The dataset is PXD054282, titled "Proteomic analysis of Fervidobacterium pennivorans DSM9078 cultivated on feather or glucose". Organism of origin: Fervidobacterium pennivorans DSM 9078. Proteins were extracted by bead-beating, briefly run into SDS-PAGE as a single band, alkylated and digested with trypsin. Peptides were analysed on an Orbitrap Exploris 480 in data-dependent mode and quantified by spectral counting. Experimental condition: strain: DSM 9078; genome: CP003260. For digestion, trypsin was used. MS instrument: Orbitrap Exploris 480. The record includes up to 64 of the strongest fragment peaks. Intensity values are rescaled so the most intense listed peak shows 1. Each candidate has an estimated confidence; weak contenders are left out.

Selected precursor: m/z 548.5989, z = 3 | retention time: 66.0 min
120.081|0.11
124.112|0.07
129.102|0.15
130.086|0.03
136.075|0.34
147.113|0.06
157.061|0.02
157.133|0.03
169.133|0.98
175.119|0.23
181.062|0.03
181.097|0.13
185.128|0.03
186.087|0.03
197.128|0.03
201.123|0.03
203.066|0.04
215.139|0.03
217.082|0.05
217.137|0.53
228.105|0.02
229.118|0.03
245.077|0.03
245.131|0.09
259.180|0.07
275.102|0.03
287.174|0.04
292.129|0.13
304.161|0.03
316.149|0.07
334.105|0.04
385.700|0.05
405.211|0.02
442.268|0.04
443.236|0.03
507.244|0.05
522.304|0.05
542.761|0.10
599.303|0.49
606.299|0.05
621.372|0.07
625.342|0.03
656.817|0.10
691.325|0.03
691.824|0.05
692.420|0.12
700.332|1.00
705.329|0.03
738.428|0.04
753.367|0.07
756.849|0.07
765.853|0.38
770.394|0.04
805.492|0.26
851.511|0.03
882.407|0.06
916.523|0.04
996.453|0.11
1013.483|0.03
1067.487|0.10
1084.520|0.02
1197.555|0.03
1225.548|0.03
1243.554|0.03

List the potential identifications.
LMSDLANEFYRER
Match probability: 99%

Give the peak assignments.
{"700.332": "y11(2+)", "217.137": "a2", "599.303": "y9(2+)", "765.853": "y12(2+)", "136.075": "Imm-Y", "175.119": "y1", "996.453": "y7-17", "120.081": "Imm-F", "656.817": "y10(2+)", "542.761": "y8(2+)", "1067.487": "y8-17", "245.131": "b2", "753.367": "y5-17", "316.149": "internal-SDL", "756.849": "y12-18(2+)", "882.407": "y6-17", "691.824": "y11-17(2+)", "606.299": "y4-17", "385.700": "y5(2+)", "507.244": "y7(2+)", "203.066": "internal-SD", "770.394": "y5", "334.105": "internal-MSD", "691.325": "y11-18(2+)", "304.161": "y2", "201.123": "internal-DL-28", "185.128": "internal-LA", "1013.483": "y7", "229.118": "internal-DL", "157.133": "internal-LA-28", "443.236": "y3-17", "186.087": "internal-AN", "1084.520": "y8"}
Likely interfering peptide: YQLAVALYR, 2+, precursor 548.81. Ions: b2 292.129, b3 405.211, y4 522.304, y5 621.372, y7 805.492